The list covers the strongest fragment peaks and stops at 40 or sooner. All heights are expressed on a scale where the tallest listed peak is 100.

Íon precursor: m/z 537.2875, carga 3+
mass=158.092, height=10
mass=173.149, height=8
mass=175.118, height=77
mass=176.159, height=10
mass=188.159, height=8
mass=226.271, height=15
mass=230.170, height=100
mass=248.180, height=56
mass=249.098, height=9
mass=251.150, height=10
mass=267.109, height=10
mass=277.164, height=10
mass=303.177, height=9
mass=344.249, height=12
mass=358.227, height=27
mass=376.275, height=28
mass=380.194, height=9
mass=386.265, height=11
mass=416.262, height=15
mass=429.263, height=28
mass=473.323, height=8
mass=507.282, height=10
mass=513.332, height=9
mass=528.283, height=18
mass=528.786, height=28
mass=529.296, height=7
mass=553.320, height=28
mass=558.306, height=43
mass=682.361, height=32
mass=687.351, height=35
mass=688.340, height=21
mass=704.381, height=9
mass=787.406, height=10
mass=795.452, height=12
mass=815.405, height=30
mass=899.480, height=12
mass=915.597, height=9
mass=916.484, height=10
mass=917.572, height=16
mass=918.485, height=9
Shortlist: {"(tmt)-QAEEQIEHLQR": "99%"}
Modifications: a TMT 6/10/11-plex tag on the N-terminus
Theoretical neutral mass: 1608.8423 Da
Precursor mass error: -1.0 ppm
Matched intensity: 61%
Bonds covered: 10 of 10
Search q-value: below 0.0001
Source protein: E3 ubiquitin-protein ligase BRE1B (RNF40, O75150)
Precursor neutral mass: 1608.841 Da
Order not fixed by the main ion series: none
Fragment ions:
158.092: y1-NH3
175.118: y1
230.170: cleaved tag
249.098: internal EH-H2O
251.150: internal HL
267.109: internal EH
277.164: y4^2+
303.177: y2
358.227: b1
380.194: internal IEH
416.262: y3
429.263: b2
553.320: y4
558.306: b3
682.361: y5
687.351: b4
795.452: y6
815.405: b5

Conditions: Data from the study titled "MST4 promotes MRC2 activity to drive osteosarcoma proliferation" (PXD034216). Species sampled: Homo sapiens. Experimental condition: strain: SaOS-2; material: osteosarcoma cells; tmt mix: MST4 overexpression and empty vector control, three replicates each. Protease for the digest: trypsin. Mass spectrometer: Orbitrap Fusion. Fragmentation method: HCD.